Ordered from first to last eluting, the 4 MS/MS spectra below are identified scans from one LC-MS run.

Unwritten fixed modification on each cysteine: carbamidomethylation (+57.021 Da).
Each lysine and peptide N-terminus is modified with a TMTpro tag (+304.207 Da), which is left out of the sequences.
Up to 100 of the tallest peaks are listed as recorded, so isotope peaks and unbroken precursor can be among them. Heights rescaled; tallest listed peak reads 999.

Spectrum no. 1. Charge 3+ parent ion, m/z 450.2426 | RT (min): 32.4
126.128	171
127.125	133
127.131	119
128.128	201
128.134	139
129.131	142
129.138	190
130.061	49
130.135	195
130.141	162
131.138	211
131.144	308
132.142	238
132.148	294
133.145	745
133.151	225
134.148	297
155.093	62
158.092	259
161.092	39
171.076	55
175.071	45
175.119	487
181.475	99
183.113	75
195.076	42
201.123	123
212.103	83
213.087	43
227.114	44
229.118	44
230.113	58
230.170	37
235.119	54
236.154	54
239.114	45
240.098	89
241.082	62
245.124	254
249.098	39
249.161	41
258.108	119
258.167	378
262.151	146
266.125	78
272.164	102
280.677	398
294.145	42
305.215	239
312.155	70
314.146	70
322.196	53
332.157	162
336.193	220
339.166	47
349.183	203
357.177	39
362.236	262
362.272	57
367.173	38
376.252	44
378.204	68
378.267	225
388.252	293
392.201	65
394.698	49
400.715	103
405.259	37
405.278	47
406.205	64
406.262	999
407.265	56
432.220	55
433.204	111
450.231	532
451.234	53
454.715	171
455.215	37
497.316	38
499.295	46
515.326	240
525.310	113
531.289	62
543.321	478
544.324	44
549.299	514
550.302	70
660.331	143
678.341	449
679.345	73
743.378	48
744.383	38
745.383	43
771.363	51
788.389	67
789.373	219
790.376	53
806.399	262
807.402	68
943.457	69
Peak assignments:
tag reporter: 126.128
tag reporter: 127.125
tag reporter: 127.131
tag reporter: 128.128
tag reporter: 128.134
tag reporter: 129.131
tag reporter: 129.138
tag reporter: 130.135
tag reporter: 130.141
tag reporter: 131.138
tag reporter: 131.144
tag reporter: 132.142
tag reporter: 132.148
tag reporter: 133.145
tag reporter: 133.151
tag reporter: 134.148
y1-NH3: 158.092
int. SS: 175.071
y1: 175.119
int. VT-H2O: 183.113
int. VT: 201.123
int. EV: 229.118
int. QE-CO: 230.113
int. QE-H2O: 240.098
y2-NH3: 245.124
int. QE: 258.108
y2: 262.151
int. HQ: 266.125
b2++: 272.164
intact tag: 305.215
y3-NH3: 332.157
b3++: 336.193
int. QEV-H2O: 339.166
y3: 349.183
int. QEV: 357.177
a1: 378.267
b4-NH3++: 392.201
y7-H2O++: 394.698
b4++: 400.715
b1: 406.262
b1 13C: 407.265
y4-H2O: 432.220
y4-NH3: 433.204
a2: 515.326
b2-H2O: 525.310
y5-H2O: 531.289
b2: 543.321
b2 13C: 544.324
y5: 549.299
y5 13C: 550.302
y6-H2O: 660.331
y6: 678.341
y6 13C: 679.345
y7-H2O: 788.389
y7-NH3: 789.373
y7-NH3 13C: 790.376
y7: 806.399
y7 13C: 807.402
y8: 943.457
What it could be:
  THQEVTSSR | 0.99
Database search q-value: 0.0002 | Observed mass: 1347.706 Da

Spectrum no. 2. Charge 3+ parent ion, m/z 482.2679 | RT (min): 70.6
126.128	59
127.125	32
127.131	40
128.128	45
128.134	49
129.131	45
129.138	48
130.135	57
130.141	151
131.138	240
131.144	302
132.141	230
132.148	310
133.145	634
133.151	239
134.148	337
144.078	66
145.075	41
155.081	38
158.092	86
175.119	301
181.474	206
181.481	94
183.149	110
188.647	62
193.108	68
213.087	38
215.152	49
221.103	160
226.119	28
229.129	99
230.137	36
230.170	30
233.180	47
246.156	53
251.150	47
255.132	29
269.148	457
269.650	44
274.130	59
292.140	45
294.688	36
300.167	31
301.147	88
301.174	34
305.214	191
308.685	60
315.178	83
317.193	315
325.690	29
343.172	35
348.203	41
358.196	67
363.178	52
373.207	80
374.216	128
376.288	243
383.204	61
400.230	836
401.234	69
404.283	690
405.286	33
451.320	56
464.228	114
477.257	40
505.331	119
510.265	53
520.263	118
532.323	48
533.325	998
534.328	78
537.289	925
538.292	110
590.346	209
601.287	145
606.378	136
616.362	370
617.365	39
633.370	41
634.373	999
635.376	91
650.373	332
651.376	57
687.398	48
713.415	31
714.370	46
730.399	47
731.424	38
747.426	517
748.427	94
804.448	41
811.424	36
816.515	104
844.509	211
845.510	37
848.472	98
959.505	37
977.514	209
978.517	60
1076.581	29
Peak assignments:
tag reporter: 126.128
tag reporter: 127.125
tag reporter: 127.131
tag reporter: 128.128
tag reporter: 128.134
tag reporter: 129.131
tag reporter: 129.138
tag reporter: 130.135
tag reporter: 130.141
tag reporter: 131.138
tag reporter: 131.144
tag reporter: 132.141
tag reporter: 132.148
tag reporter: 133.145
tag reporter: 133.151
tag reporter: 134.148
y1-NH3: 158.092
y1: 175.119
y2-NH3: 229.129
y2: 246.156
int. LH: 251.150
y5-CH4SO++: 269.148
y5-CH4SO++ 13C: 269.650
y3-NH3: 300.167
y5++: 301.147
intact tag: 305.214
y3: 317.193
int. PLH: 348.203
a1: 376.288
y4-CH4SO: 400.230
y4-CH4SO 13C: 401.234
b1: 404.283
b1 13C: 405.286
y4: 464.228
a2: 505.331
b2: 533.325
b2 13C: 534.328
y5-CH4SO: 537.289
y5-CH4SO 13C: 538.292
y5: 601.287
a3: 606.378
b3-H2O: 616.362
b3-H2O 13C: 617.365
b3: 634.373
b3 13C: 635.376
y6-CH4SO: 650.373
y6-CH4SO 13C: 651.376
b4-H2O: 713.415
y6: 714.370
b4: 731.424
y7-CH4SO: 747.426
y7-CH4SO 13C: 748.427
y7: 811.424
a5: 816.515
b5: 844.509
b5 13C: 845.510
y8-CH4SO: 848.472
y9-CH4SO: 977.514
y9-CH4SO 13C: 978.517
What it could be:
  VETPLHM[+15.9949]AAR | 0.99
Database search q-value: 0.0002 | Observed mass: 1443.782 Da

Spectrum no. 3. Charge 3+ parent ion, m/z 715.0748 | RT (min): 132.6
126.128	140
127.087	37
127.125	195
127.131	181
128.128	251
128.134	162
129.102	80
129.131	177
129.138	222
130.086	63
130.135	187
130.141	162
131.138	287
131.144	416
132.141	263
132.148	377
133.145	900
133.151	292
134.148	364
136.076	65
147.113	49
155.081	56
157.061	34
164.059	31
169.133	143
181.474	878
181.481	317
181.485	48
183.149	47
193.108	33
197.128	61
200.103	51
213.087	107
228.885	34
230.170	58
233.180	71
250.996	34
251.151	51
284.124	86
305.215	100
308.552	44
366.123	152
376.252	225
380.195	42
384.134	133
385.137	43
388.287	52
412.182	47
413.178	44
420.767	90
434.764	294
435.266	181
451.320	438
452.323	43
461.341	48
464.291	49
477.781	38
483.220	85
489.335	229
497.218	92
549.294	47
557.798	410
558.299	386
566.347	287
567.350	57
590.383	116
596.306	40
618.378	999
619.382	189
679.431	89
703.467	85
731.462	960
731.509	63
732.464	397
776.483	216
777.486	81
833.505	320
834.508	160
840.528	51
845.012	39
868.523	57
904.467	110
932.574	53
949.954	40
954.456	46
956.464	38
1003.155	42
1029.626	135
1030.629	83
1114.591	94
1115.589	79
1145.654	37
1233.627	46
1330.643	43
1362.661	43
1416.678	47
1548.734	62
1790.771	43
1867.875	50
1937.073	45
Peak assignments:
tag reporter: 126.128
int. GP-CO: 127.087
tag reporter: 127.125
tag reporter: 127.131
tag reporter: 128.128
tag reporter: 128.134
tag reporter: 129.131
tag reporter: 129.138
tag reporter: 130.135
tag reporter: 130.141
tag reporter: 131.138
tag reporter: 131.144
tag reporter: 132.141
tag reporter: 132.148
tag reporter: 133.145
tag reporter: 133.151
tag reporter: 134.148
int. GP: 155.081
int. PV-CO: 169.133
int. PV: 197.128
int. DP: 213.087
int. LH: 251.151
intact tag: 305.215
b1: 376.252
int. ELH: 380.195
int. HMD: 384.134
int. HMD 13C: 385.137
b5++: 434.764
b5++ 13C: 435.266
y1: 451.320
y1 13C: 452.323
a2: 461.341
b2: 489.335
int. LHMD: 497.218
b7++: 557.798
b7++ 13C: 558.299
y2: 566.347
y2 13C: 567.350
a3: 590.383
b3: 618.378
b3 13C: 619.382
y3: 679.431
a4: 703.467
b4: 731.462
b4 13C: 732.464
y4: 776.483
y4 13C: 777.486
y5: 833.505
y5 13C: 834.508
a5: 840.528
b5: 868.523
y6: 932.574
y7: 1029.626
y7 13C: 1030.629
b7: 1114.591
b7 13C: 1115.589
What it could be:
  ALELHMDPVGPLDK | 0.99
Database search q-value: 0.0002 | Observed mass: 2142.203 Da

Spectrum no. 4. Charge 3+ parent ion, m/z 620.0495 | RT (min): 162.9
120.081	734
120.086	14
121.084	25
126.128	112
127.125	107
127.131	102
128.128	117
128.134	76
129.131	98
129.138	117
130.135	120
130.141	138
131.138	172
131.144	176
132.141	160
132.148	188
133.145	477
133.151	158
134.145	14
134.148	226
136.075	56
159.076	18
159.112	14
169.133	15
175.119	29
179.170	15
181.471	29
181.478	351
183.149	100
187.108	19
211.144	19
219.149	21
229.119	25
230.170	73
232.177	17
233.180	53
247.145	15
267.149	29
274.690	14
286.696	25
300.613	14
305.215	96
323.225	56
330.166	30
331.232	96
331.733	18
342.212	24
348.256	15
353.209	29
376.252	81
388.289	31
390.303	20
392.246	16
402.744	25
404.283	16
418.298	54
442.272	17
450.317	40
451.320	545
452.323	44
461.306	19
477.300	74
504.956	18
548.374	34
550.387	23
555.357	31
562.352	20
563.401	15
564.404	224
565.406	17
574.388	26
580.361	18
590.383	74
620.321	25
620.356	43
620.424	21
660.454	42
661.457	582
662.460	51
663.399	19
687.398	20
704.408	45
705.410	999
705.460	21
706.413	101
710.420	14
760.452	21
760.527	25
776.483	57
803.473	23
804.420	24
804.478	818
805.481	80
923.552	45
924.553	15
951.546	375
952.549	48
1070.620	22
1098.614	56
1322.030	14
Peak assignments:
immonium F: 120.081
immonium F 13C: 121.084
tag reporter: 126.128
tag reporter: 127.125
tag reporter: 127.131
tag reporter: 128.128
tag reporter: 128.134
tag reporter: 129.131
tag reporter: 129.138
tag reporter: 130.135
tag reporter: 130.141
tag reporter: 131.138
tag reporter: 131.144
tag reporter: 132.141
tag reporter: 132.148
tag reporter: 133.145
tag reporter: 133.151
tag reporter: 134.145
tag reporter: 134.148
int. PL-CO: 183.149
int. PL: 211.144
int. VF-CO: 219.149
int. LD: 229.119
int. VF: 247.145
intact tag: 305.215
int. TLD: 330.166
y3++: 331.232
y3++ 13C: 331.733
a1: 348.256
b1: 376.252
y1: 451.320
y1 13C: 452.323
b2: 477.300
y2: 564.404
y2 13C: 565.406
b3: 590.383
y3: 661.457
y3 13C: 662.460
b4-H2O: 687.398
b4: 705.410
b4 13C: 706.413
y4: 760.527
a5: 776.483
b5: 804.478
b5 13C: 805.481
a6: 923.552
a6 13C: 924.553
b6: 951.546
b6 13C: 952.549
a7: 1070.620
b7: 1098.614
What it could be:
  ATLDVFFVPLK | 0.99
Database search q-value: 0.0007 | Observed mass: 1857.127 Da

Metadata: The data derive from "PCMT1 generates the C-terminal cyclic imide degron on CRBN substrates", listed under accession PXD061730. Species listed for the study: Homo sapiens and Mus musculus. Recorded for this sample: run type: fraction series; material: hippocampus; tmt channels: wild type and Crbn knockout mice (4 each); fraction: 10. Protease used: trypsin. Precursors were fragmented using HCD; instrument: Orbitrap Eclipse.